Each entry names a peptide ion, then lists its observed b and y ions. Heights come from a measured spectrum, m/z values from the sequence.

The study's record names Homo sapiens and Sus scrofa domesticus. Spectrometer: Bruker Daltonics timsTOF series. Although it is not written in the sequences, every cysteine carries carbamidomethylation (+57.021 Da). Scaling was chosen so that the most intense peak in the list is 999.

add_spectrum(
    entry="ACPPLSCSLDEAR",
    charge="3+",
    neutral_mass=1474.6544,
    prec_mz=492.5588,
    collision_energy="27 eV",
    peaks=[(375.199,781,"y(3)"),(426.181,689,"b(4)"),(490.226,482,"y(4)"),(603.310,655,"y(5)"),(622.801,964,"y(11) 2+"),(626.297,838,"b(6)"),(690.342,999,"y(6)"),(937.404,539,"y(8)"),(1050.488,551,"y(9)")]
)

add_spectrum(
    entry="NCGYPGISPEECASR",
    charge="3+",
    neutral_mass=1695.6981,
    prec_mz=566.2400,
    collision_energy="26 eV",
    peaks=[(262.151,659,"y(2)"),(275.081,644,"b(2)"),(332.102,470,"b(3)"),(424.682,796,"y(7) 2+"),(468.198,630,"y(8) 2+"),(493.219,644,"y(4)"),(495.166,521,"b(4)"),(592.218,304,"b(5)"),(601.777,398,"y(11) 2+"),(622.261,630,"y(5)"),(649.240,912,"b(6)"),(683.309,999,"y(12) 2+"),(751.304,203,"y(6)"),(762.324,869,"b(7)"),(848.357,572,"y(7)"),(849.356,919,"b(8)"),(935.389,391,"y(8)")]
)

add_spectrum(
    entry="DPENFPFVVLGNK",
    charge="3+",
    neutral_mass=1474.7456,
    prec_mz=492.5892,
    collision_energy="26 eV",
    peaks=[(213.087,43,"b(2)"),(318.177,351,"y(3)"),(342.130,183,"b(3)"),(431.261,999,"y(4)"),(437.263,380,"y(8) 2+"),(456.173,197,"b(4)"),(530.330,245,"y(5)"),(603.241,312,"b(5)"),(629.398,346,"y(6)"),(700.294,312,"b(6)"),(776.466,307,"y(7)"),(847.362,202,"b(7)"),(946.430,183,"b(8)")]
)

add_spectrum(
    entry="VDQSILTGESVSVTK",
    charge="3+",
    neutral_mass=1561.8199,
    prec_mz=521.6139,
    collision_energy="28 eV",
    peaks=[(248.160,405,"y(2)"),(430.193,176,"b(4)"),(434.261,542,"y(4)"),(454.240,568,"y(9) 2+"),(543.277,405,"b(5)"),(620.361,999,"y(6)"),(732.383,372,"y(14) 2+"),(749.404,229,"y(7)"),(806.425,529,"y(8)"),(907.473,542,"y(9)"),(1020.557,353,"y(10)")]
)

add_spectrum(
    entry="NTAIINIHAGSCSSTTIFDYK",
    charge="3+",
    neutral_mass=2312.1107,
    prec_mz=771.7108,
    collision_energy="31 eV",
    peaks=[(287.135,275,"b(3)"),(310.176,337,"y(2)"),(400.219,370,"b(4)"),(513.303,56,"b(5)"),(627.346,354,"b(6)"),(685.356,421,"y(5)"),(718.822,370,"y(13) 2+"),(740.430,326,"b(7)"),(786.403,303,"y(6)"),(787.351,662,"y(14) 2+"),(843.893,999,"y(15) 2+"),(877.489,281,"b(8)"),(887.451,466,"y(7)"),(900.915,735,"y(16) 2+"),(957.457,544,"y(17) 2+"),(974.483,152,"y(8)"),(1002.478,286,"b(19) 2+"),(1013.999,550,"y(18) 2+"),(1049.517,892,"y(19) 2+"),(1061.515,331,"y(9)"),(1092.580,326,"b(11)")]
)

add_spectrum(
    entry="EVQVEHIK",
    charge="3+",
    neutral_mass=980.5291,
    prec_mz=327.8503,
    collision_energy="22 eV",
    peaks=[(260.197,488,"y(2)"),(263.653,687,"y(4) 2+"),(377.216,999,"y(6) 2+"),(397.256,496,"y(3)"),(526.298,543,"y(4)"),(625.367,288,"y(5)"),(753.425,160,"y(6)")]
)

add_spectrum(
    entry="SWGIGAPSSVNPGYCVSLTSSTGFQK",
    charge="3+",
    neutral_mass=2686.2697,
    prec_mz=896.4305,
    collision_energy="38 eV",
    peaks=[(275.171,701,"y(2)"),(331.140,531,"b(3)"),(444.224,478,"b(4)"),(479.261,670,"y(4)"),(572.283,287,"b(6)"),(577.806,563,"y(11) 2+"),(580.309,829,"y(5)"),(667.341,967,"y(6)"),(669.336,882,"b(7)"),(754.373,999,"y(7)"),(816.390,850,"y(15) 2+"),(843.400,106,"b(9)"),(855.421,213,"y(8)"),(873.412,723,"y(16) 2+"),(942.468,478,"b(10)"),(968.505,244,"y(9)"),(1055.537,617,"y(10)"),(1056.511,213,"b(11)"),(1058.504,659,"y(20) 2+"),(1153.564,765,"b(12)"),(1154.605,404,"y(11)"),(1210.585,213,"b(13)"),(1373.648,213,"b(14)"),(1533.679,414,"b(15)")]
)

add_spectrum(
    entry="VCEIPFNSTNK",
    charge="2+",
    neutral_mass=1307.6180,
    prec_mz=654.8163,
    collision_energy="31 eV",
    peaks=[(260.106,624,"b(2)"),(389.149,724,"b(3)"),(449.235,338,"y(4)"),(502.233,301,"b(4)"),(563.278,48,"y(5)"),(599.286,338,"b(5)"),(710.347,259,"y(6)"),(807.400,999,"y(7)"),(920.484,196,"y(8)"),(1049.526,238,"y(9)")]
)